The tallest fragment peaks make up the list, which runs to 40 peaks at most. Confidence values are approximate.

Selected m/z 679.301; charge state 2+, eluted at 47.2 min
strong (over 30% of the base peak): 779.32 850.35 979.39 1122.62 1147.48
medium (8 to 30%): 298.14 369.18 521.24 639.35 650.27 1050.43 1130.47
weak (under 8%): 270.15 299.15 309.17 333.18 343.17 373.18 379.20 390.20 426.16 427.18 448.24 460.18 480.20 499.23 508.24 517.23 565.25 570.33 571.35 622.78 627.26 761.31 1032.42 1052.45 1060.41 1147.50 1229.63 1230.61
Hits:
- [Gln->pyro-Glu]-QVPAEAEEMGGEK (confidence 99%)
Calculated monoisotopic mass: 1356.5867 Da
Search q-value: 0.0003
Source protein: Uncharacterized protein YffS (yffS, P76550)
Order not fixed by the main ion series: Q1-V2, G11-K13
Marked peaks:
333.18	y3
390.20	y4
521.24	y5
650.27	y6
779.32	y7
850.35	y8
979.39	y9
1050.43	y10
1147.48	y11
379.20	b4
508.24	b5
761.31	y7-H2O
1032.42	y10-H2O
1130.47	y11-NH3
565.25	y11-H2O++
298.14	int. PAE
369.18	int. PAEA
627.26	int. PAEAEE

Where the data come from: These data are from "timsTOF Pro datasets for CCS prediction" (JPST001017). Origin (species): Escherichia coli. Sample conditions: run type: fraction series; extract: tryptic digest, SCX StageTip fractionation; fraction: SCX fraction 1. Proteins were cut into peptides with trypsin. MS/MS acquired on timsTOF Pro.